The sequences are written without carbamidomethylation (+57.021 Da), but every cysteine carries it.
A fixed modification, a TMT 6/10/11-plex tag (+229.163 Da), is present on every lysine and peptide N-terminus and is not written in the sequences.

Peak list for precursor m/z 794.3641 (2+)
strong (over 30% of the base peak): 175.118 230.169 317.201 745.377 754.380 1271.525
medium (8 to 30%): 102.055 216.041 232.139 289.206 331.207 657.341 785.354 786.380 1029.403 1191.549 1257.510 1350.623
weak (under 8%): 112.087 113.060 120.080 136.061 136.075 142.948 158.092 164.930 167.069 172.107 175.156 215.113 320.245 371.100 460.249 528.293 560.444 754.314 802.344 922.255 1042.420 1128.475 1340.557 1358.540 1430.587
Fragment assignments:
- immonium E, 102.055
- immonium R-NH3, 112.087
- immonium Y, 136.075
- y1-NH3, 158.092
- y1, 175.118
- y2-NH3, 215.113
- immonium Y(ph), 216.041
- intact tag, 230.169
- y2, 232.139
- a1, 289.206
- b1, 317.201
- y3, 331.207
- y4, 460.249
- b3, 528.293
- b4, 657.341
- p-H3PO4(2+), 745.377
- p-H2O(2+), 785.354
- b5, 786.380
- y6, 802.344
- b6, 1029.403
- y8-H2O, 1042.420
- b7, 1128.475
- b8, 1257.510
- y10, 1271.525
Top hit: SPNEEY[+79.9663]VEVGR (near certain)
Modified residues: phosphorylation on Y6; Calculated mass: 1586.7181 Da; Precursor mass error: -2.8 ppm; Share of listed intensity explained: 68%; Bond coverage: 9 of 10; Observed mass: 1586.714 Da; Order taken from the database: P2-N3

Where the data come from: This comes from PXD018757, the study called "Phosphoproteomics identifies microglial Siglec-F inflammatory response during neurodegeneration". Sample from Mus musculus. Digestion: trypsin. The fragments were produced by HCD.